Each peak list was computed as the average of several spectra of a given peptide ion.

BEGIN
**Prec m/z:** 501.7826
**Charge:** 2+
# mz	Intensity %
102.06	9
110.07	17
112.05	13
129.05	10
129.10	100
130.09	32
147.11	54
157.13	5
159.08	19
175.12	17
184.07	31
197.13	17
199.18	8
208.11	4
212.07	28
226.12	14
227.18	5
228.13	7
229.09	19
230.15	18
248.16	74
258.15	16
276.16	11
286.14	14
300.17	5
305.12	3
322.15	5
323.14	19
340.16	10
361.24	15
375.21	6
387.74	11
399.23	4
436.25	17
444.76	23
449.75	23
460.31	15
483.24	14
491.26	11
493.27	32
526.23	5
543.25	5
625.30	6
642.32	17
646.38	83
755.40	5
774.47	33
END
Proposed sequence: NNKGEVITK (99%)
Mods: none; Formula: C42H75N13O15; Theoretical neutral mass: 1001.5506 Da; Taxon: Escherichia coli; Order taken from the database: G4-E5
Identified fragments: 147.11 y1+, 248.16 y2+, 361.24 y3+, 460.31 y4+, 646.38 y6+, 774.47 y7+, 387.74 y7++, 444.76 y8++, 229.09 b2+, 543.25 b5+, 642.32 b6+, 129.10 y1-H2O+, 130.09 y1-NH3+, 230.15 y2-H2O+, 436.25 y8-NH3++, 212.07 b2-NH3+, 340.16 b3-NH3+, 526.23 b5-NH3+, 625.30 b6-NH3+, 493.27 precursor-NH3++, 286.14 int. GEV, 300.17 int. NKG, 399.23 int. GEVI, 102.06 imm(E)

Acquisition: Sample species: Escherichia coli. Note that fragmentation was by HCD.